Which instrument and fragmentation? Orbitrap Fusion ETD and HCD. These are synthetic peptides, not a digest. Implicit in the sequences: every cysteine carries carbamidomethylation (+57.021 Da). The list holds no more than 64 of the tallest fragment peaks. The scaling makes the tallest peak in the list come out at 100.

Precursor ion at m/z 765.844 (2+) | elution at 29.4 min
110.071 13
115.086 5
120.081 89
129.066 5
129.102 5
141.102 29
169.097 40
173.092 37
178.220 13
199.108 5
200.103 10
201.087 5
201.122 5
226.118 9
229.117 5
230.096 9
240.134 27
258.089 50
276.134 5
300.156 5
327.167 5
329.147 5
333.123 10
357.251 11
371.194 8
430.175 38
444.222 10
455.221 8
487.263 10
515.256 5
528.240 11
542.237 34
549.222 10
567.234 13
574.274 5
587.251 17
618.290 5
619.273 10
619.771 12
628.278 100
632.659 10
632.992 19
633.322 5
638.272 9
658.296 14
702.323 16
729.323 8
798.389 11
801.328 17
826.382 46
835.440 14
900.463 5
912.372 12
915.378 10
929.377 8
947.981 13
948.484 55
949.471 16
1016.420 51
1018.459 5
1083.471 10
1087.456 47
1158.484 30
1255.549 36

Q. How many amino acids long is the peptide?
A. It contains 15 residues.

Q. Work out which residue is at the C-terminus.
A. G, that is, glycine.

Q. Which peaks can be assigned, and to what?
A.
- y(2) +PG, 173.092
- y(3) +C, 333.123
- y(4) +P, 430.175
- y(5) +H, 567.234
- y(6) +A, 638.272
- y(7) +Y, 801.328
- y(8) +Q, 929.377
- y(9) +S, 1016.420
- y(10) +A, 1087.456
- y(11) +A, 1158.484
- y(12) +P, 1255.549
- y(12)^2+, 628.278
- b(2) +AG, 129.066
- b(3) +F, 276.134
- b(5) +PA, 444.222
- b(6) +A, 515.256
- y(8)-NH3, 912.372
- y(12)-H2O^2+, 619.273
- y(12)-NH3^2+, 619.771
- a(6), 487.263
- int(PA-CO), 141.102
- int(PA), 169.097
- int(PC-CO), 230.096
- int(PAA), 240.134
- int(PC), 258.089
- int(PAAS), 327.167
- int(PAASQ), 455.221
- int(PAASQY), 618.290
- imm H, 110.071
- imm F, 120.081

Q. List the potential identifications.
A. AGFPAASQYAHPCPG [secure]

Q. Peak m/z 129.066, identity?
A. That peak, m/z 129.066, is b(2): the first 2 residues (AG), charge 1+.

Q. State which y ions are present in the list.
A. y2, y3, y4, y5, y6, y7, y8, y9, y10, y11 and y12.

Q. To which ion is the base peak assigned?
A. The annotation at m/z 628.278 is y(12)^2+, which stands for the last 12 residues (PAASQYAHPCPG), charge 2+.

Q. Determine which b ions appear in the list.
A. b2, b3, b5 and b6.